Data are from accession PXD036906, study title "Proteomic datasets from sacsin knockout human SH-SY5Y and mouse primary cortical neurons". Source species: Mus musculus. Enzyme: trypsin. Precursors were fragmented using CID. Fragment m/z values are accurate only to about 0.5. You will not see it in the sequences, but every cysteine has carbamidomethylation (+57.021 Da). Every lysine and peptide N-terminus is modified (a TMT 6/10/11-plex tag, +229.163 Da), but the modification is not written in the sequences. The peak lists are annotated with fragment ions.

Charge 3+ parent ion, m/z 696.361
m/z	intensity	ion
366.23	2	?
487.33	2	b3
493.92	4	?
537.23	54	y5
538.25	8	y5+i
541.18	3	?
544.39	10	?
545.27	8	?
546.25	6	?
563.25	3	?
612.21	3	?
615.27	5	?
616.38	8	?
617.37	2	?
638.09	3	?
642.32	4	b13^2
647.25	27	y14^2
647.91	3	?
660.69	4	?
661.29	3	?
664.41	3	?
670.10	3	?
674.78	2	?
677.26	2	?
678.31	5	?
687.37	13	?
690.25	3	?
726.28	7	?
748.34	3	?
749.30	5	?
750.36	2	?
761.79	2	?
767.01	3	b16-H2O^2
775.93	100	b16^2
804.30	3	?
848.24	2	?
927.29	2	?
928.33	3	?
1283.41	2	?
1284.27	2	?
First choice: AADPGPGSGAASDPAVPPPAR - weak, 60% / other - weak, 40%